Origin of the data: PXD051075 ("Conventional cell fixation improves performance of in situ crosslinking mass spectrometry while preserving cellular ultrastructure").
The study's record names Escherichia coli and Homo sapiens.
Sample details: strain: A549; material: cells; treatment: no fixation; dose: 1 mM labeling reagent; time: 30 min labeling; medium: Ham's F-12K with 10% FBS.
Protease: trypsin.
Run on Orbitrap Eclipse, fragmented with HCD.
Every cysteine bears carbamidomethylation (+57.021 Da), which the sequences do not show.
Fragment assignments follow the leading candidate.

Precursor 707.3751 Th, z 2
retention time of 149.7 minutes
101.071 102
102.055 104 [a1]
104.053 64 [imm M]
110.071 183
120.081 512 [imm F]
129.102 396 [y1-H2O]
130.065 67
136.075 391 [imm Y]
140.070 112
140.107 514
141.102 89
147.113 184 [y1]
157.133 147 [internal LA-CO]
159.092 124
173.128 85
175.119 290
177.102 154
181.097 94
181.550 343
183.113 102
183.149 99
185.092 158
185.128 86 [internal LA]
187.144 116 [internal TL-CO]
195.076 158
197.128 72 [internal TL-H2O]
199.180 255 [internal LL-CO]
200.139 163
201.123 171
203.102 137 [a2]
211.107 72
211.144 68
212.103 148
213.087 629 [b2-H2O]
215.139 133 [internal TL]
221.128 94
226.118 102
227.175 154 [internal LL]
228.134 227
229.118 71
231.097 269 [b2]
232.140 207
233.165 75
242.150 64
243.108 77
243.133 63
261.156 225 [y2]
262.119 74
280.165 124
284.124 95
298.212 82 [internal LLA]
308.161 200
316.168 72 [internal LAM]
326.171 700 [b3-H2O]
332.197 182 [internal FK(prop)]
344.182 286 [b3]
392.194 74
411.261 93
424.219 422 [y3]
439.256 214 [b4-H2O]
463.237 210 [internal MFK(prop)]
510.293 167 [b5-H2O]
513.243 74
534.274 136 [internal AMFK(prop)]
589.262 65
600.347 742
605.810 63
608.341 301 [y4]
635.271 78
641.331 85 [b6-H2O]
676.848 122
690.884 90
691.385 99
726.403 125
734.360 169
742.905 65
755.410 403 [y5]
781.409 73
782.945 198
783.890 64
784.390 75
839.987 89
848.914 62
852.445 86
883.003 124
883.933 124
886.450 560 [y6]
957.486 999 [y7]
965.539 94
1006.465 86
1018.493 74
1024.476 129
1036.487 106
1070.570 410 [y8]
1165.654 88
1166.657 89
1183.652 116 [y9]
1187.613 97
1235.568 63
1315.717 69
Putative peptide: ETLLAMFK(prop)YNK
Posterior probability: 90%
Competing matches: n/a
PTMs: propionylation on K8
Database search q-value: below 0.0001
Species: Homo sapiens
Neutral mass: 1412.736 Da